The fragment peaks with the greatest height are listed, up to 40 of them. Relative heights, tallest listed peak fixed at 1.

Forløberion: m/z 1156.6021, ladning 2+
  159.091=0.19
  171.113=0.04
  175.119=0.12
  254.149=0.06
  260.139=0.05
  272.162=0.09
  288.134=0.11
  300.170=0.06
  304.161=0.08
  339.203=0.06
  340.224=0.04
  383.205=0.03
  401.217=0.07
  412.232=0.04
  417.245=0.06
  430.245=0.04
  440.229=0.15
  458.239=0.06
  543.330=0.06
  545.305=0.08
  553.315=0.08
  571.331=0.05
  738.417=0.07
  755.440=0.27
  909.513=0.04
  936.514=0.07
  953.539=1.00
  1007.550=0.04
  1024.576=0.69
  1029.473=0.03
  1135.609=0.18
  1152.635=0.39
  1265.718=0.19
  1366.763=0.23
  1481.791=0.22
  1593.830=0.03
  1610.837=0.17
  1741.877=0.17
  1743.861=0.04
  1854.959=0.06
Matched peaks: 175.119 = y1 | 304.161 = y2 | 417.245 = y3 | 545.305 = y4 | 755.440 = y6 | 953.539 = y8 | 1024.576 = y9 | 1152.635 = y10 | 1265.718 = y11 | 1366.763 = y12 | 1481.791 = y13 | 1610.837 = y14 | 1741.877 = y15 | 1854.959 = y16 | 171.113 = b2 | 272.162 = b3 | 458.239 = b4 | 738.417 = y6-NH3 | 936.514 = y8-NH3 | 1007.550 = y9-NH3 | 1135.609 = y10-NH3 | 254.149 = b3-H2O | 440.229 = b4-H2O | 553.315 = b5-H2O | 1029.473 = b9-H2O | 430.245 = a4 | 260.139 = int(TW-CO) | 288.134 = int(TW) | 300.170 = int(WL) | 339.203 = int(PLQ) | 383.205 = int(LTW-H2O) | 401.217 = int(LTW) | 159.091 = imm W
Rank 1: GLTWLMEDTLQAPTPLQIER - firm, 99%
Chemical formula: C103H166N26O32S; Share of listed intensity explained: 95%; Bond coverage: 16 of 19; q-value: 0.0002; Stretches of unproven order: G1-L2, P13-T14, P15-L16

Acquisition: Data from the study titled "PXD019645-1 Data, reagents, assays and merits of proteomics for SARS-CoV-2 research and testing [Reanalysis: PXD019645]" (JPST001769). Proteolytic enzyme: trypsin. Data were collected on Orbitrap Fusion Lumos.